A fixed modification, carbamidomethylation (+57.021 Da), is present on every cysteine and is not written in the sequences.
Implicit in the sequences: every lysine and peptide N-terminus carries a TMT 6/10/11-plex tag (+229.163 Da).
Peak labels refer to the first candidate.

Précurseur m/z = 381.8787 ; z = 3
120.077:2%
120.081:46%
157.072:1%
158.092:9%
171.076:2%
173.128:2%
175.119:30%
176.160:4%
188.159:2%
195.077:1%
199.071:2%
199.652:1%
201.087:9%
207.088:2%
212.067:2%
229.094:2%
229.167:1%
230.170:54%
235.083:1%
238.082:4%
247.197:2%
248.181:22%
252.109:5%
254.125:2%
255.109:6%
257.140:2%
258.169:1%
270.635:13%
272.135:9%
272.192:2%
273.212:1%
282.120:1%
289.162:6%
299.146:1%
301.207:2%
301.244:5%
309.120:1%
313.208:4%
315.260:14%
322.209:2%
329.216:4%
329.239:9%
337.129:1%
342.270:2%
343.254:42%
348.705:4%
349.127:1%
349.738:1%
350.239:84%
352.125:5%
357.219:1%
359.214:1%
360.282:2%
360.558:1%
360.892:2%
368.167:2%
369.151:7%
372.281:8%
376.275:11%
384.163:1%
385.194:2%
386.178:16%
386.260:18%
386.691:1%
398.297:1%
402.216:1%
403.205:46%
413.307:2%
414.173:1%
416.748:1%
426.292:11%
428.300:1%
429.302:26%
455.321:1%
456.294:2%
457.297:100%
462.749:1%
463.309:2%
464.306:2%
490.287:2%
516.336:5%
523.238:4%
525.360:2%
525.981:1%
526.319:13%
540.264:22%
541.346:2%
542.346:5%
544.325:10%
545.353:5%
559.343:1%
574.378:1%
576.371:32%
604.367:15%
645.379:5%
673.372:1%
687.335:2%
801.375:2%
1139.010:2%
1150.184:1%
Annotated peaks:
ion	m/z
y1 +R	175.119
y2 +N	289.162
y3 +N	403.205
y4 +H	540.264
y4^2+	270.635
y5 +F	687.335
y6 +N	801.375
b1 +L	343.254
b2 +N	457.297
b3 +F	604.367
y1-NH3	158.092
y2-NH3	272.135
y3-H2O	385.194
y3-NH3	386.178
y4-NH3	523.238
a1	315.260
a2	429.302
a3	576.371
int. NN	229.094
int. HN	252.109
imm. F	120.081
whole tag	230.170
Top candidate: LNFHNNR
Estimated confidence: 0.99
Calculated mass: 1142.6148 Da; Error: -0.4 ppm; Share of listed intensity explained: 59%; Bonds covered: 6 of 6; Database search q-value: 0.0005; Protein's organism: Homo sapiens; Measured neutral mass: 1142.614 Da

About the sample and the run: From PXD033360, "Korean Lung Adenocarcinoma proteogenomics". Species: Homo sapiens. Sample conditions: material: lung tissue; clinical group: never-smoker lung adenocarcinoma without EGFR or ALK alteration; extract: tryptic peptides, high-pH reversed-phase fraction, global proteome; fraction: 12. Peptides were generated by digestion with trypsin. Setup: Q Exactive, HCD.